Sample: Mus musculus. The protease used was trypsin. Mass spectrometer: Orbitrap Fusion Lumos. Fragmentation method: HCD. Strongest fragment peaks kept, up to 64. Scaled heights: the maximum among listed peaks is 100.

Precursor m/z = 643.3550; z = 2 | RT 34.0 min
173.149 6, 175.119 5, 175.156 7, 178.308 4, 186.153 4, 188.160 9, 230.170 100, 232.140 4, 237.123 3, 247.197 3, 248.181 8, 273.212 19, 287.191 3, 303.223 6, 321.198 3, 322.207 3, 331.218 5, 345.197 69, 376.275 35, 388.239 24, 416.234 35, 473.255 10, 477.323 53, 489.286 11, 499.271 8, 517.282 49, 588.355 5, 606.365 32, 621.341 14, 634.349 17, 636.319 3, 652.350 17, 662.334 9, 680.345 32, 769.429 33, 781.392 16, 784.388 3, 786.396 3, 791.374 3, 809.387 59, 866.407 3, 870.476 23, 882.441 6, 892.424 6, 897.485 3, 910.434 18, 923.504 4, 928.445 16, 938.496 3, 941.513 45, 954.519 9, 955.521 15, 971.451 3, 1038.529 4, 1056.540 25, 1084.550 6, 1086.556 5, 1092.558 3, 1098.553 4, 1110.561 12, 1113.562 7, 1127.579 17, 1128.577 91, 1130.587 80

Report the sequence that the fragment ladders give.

The precursor sits at m/z 643.3550 with charge 2+, so the neutral mass is 1284.695 Da.

y series, read from the C-terminus, beginning at water plus a proton (19.018):
y1 376.275: +357.257 = K(+229.16)
y2 477.323: +101.048 = T
y3 606.365: +129.042 = E
y4 769.429: +163.064 = Y
y5 870.476: +101.047 = T
y6 941.513: +71.037 = A
The whole peptide (MH+) lies 344.19 above the last y ion, matching D with the terminal +229.16

In the b series, reading runs from the N-terminus and begins at a proton (1.007):
b1 345.197: +344.190 = D with the terminal +229.16
b2 416.234: +71.037 = A
b3 517.282: +101.048 = T
b4 680.345: +163.063 = Y
b5 809.387: +129.042 = E
b6 910.434: +101.047 = T
The last b ion falls 357.26 short of MH+ minus water, which corresponds to K(+229.16)

It matches [+229.1629]-DATYETK[+229.1629], which is 1284.697 Da by calculation.

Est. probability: 0.99
Explained peaks: 230.170 is intact tag; 345.197 is b1; 376.275 is y1; 388.239 is a2; 416.234 is b2; 477.323 is y2; 489.286 is a3; 499.271 is b3-H2O; 517.282 is b3; 588.355 is y3-H2O; 606.365 is y3; 634.349 is precursor-H2O(2+); 652.350 is a4; 662.334 is b4-H2O; 680.345 is b4; 769.429 is y4; 781.392 is a5; 791.374 is b5-H2O; 809.387 is b5; 870.476 is y5; 882.441 is a6; 892.424 is b6-H2O; 910.434 is b6; 923.504 is y6-H2O; 941.513 is y6